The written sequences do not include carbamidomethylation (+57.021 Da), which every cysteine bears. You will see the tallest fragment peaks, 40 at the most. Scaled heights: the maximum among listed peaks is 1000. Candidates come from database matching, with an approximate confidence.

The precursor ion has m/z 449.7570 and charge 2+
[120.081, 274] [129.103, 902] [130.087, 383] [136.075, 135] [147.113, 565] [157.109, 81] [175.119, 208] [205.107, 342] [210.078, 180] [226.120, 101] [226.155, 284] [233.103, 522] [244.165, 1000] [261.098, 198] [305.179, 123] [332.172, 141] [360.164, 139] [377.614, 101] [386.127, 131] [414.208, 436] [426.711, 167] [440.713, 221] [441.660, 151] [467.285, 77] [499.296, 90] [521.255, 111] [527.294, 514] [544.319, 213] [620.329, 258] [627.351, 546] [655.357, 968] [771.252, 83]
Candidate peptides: {"RQELQPK": "near certain"}
Mods: none | Monoisotopic mass: 897.5032 Da | Matched intensity: 54% | Protein match: Tubulin-specific chaperone C (Tbcc, M0R7S2) | Residues: 127-133 | Precursor neutral mass: 897.499 Da | Stretches of unproven order: R1-E3
Annotated peaks:
y2	244.165
b5	655.357
y1-H2O	129.103
y1	147.113
b4	527.294
b3	414.208
y1-NH3	130.087
y2-H2O	226.155
internal-QP	226.120
a4	499.296

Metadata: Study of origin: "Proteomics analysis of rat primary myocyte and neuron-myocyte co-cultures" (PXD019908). Material from Rattus norvegicus was analysed. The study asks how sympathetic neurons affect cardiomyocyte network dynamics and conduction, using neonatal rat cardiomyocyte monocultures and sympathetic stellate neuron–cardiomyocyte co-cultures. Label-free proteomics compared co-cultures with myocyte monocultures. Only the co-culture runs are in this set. Sample details: material: neonatal cardiomyocyte and sympathetic neuron co-culture cells; treatment: co-culture with sympathetic stellate neurons. Proteins were proteolysed with trypsin. Acquired on Q Exactive.